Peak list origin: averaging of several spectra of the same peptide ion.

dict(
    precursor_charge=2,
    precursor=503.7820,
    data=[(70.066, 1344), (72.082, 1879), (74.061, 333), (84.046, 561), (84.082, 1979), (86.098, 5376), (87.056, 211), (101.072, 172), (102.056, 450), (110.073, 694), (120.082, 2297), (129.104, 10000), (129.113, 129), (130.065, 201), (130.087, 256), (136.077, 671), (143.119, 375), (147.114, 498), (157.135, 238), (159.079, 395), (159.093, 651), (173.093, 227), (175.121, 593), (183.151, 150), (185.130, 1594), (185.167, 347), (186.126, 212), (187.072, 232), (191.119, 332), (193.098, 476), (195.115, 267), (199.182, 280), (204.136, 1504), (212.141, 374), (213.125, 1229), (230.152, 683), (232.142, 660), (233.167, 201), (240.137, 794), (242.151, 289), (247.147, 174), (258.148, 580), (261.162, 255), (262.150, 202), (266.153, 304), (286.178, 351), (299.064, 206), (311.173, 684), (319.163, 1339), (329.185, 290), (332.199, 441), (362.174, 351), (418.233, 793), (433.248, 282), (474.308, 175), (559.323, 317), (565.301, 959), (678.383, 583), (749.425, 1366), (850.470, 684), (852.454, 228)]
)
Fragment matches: y(1) at 147.11 | y(2) at 204.14 | y(3) at 319.16 | y(4) at 418.23 | y(5) at 565.30 | y(6) at 678.38 | y(7) at 749.43 | y(8) at 850.47 | b(2) at 258.15 | b(3) at 329.19 | y(1)-NH3 at 130.09 | y(2)-H2O at 186.13 | b(2)-H2O at 240.14 | b(3)-H2O at 311.17 | a(1) at 129.10 | a(2) at 230.15 | internal AL-CO at 157.14 | internal TA at 173.09 | internal AL at 185.13 | internal LF-CO at 233.17 | internal FV at 247.15 | internal LF at 261.16 | internal TAL at 286.18 | internal ALF at 332.20 | internal FVD at 362.17 | internal TALF at 433.25 | V immonium at 72.08 | T immonium at 74.06 | K-NH3 immonium at 84.08 | L/I immonium at 86.10 | F immonium at 120.08
Top hit: [Carbamidomethyl]-VTALFVDGK - firm
Mods: carbamidomethylation on the N-terminus | Intensity explained: 75% | Cleavages seen: 8 of 8 | Protein match: Alanine--tRNA ligase (alaS, P00957) | Position in protein: 470-478 | Taxon: Escherichia coli

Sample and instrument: The origin of the sample is Escherichia coli. The spectra were recorded with HCD fragmentation.